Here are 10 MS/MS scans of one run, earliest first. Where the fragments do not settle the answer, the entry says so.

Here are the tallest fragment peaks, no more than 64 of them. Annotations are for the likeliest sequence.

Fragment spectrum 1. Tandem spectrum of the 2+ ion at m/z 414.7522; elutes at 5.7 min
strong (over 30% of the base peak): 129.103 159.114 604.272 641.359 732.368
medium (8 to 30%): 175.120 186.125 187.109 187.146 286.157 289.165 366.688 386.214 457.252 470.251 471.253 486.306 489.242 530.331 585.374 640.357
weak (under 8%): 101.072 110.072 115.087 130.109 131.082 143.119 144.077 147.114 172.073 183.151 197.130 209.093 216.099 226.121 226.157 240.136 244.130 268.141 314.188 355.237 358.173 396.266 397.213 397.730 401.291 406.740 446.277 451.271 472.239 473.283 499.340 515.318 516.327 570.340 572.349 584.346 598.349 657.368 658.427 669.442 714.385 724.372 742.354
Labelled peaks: nothing assigned
Possible peptides: not identified

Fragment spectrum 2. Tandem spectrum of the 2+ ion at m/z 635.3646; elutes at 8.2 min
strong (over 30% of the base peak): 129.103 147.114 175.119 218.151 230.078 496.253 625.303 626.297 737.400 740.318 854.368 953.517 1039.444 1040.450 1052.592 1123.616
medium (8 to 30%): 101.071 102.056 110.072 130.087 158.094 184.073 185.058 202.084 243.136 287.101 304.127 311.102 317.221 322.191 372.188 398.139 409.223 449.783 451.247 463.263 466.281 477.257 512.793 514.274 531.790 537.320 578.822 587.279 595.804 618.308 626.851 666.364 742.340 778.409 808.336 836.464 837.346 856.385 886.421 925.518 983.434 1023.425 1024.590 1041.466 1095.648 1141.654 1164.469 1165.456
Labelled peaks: 101.071 = imm Q, 102.056 = imm E, 129.103 = y1-H2O, 130.087 = y1-NH3, 147.114 = y1, 218.151 = y2, 243.136 = b2, 317.221 = y3, 372.188 = b6^2+, 449.783 = y8^2+, 477.257 = b8^2+, 578.822 = y10^2+, 626.851 = precursor-NH3^2+, 925.518 = a8, 953.517 = b8, 1024.590 = a9, 1052.592 = b9, 1123.616 = b10
Possible peptides:
  IEEQRSPIVAK	0.85
  something else	0.15
Error: +4.6 ppm
Share of listed intensity explained: 30%
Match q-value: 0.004
Order not fixed by the main ion series: Q4-S6, P7-I8
Apparently also in the isolation window: NDGQNDESSFR [z=2] - 175.119 = y1, 230.078 = b2, 287.101 = b3, 322.191 = y2, 409.223 = y3, 496.253 = y4, 854.368 = y7, 1039.444 = y9

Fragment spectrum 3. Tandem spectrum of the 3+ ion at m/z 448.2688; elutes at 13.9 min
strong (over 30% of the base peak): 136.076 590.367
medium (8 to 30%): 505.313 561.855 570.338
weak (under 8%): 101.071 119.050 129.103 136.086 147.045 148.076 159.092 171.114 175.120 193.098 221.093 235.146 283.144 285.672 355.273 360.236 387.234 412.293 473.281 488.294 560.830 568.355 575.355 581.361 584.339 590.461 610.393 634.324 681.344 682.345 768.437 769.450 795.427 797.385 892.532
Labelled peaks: nothing assigned
Possible peptides: not identified

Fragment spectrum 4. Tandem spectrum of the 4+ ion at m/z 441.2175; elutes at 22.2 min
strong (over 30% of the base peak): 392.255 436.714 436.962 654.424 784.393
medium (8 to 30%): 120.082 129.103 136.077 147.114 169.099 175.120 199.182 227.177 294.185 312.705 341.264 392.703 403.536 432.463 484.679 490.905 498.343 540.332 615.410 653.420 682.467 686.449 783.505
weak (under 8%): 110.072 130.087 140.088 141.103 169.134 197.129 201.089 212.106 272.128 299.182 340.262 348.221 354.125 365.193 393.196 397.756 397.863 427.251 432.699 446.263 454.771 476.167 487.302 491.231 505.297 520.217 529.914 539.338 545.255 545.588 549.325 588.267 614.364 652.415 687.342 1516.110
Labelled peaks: nothing assigned
Possible peptides: not identified

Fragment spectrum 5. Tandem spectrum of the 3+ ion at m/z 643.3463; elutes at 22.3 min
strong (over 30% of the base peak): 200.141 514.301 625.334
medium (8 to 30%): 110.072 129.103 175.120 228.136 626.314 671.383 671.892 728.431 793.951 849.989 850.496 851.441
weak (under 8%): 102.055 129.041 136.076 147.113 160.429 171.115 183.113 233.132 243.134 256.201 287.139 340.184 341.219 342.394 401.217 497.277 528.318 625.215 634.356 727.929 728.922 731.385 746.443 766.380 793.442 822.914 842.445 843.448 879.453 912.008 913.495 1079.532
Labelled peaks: nothing assigned
Possible peptides: none found

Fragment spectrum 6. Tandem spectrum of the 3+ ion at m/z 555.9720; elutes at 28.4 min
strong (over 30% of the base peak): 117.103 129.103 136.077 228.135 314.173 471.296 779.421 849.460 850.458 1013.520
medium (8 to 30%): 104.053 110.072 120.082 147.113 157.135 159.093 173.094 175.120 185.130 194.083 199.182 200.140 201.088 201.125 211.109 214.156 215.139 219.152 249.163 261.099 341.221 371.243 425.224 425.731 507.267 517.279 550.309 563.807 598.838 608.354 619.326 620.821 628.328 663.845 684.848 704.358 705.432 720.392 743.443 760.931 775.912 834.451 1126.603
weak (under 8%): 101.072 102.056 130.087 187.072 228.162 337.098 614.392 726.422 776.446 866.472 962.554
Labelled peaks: nothing assigned
Possible peptides: unknown

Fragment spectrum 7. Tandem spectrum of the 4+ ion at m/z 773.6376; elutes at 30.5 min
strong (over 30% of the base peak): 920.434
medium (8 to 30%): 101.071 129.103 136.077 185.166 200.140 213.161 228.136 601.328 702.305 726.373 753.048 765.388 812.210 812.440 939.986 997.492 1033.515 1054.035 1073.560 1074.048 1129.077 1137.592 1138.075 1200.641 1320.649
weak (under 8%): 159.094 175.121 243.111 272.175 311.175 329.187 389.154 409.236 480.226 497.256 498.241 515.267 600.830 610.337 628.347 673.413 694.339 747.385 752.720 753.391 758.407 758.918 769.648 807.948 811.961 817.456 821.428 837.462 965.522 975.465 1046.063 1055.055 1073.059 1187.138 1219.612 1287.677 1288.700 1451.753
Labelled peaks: nothing assigned
Possible peptides: no reliable match

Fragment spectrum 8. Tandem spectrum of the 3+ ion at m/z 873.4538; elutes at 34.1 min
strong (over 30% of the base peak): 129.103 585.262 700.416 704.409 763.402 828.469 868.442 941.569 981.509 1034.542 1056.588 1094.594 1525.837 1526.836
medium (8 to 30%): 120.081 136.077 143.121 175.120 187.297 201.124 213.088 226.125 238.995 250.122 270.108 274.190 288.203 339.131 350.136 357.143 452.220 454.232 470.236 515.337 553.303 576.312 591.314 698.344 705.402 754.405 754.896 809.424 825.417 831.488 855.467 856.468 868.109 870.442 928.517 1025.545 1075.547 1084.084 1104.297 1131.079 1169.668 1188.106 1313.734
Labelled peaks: nothing assigned
Possible peptides: unidentified

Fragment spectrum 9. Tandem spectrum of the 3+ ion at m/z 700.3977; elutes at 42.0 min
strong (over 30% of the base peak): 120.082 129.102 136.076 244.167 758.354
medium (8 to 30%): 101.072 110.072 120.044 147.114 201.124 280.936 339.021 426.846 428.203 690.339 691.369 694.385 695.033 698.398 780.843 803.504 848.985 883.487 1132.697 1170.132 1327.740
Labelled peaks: 101.072 = imm Q, 110.072 = imm H, 120.082 = imm F, 129.102 = y1-H2O, 147.114 = y1, 244.167 = y2, 428.203 = b8^2+, 694.385 = precursor-H2O^3+, 758.354 = b7, 803.504 = y7
Possible peptides:
  LHFSSDAPISLQSLLFVPK	0.85
  something else	0.15
Error: +11.9 ppm
Share of listed intensity explained: 54%
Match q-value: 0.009
Order not fixed by the main ion series: L1-A7, I9-Q12, S13-V17

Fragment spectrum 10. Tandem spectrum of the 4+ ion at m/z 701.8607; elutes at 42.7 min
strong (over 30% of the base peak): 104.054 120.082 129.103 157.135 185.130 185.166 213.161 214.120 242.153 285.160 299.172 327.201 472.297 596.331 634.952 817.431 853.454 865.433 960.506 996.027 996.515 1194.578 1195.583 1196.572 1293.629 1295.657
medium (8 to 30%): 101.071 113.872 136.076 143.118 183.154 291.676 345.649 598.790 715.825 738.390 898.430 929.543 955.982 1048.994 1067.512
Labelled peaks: nothing assigned
Possible peptides: unassigned

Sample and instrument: Sample origin: Acididesulfobacillus acetoxydans. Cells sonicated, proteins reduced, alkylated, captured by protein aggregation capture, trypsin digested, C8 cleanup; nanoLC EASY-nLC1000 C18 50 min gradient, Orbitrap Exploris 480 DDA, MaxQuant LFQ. Protein digestion was performed with trypsin. Mass spectrometer: Orbitrap Exploris 480. Fragmentation method: HCD.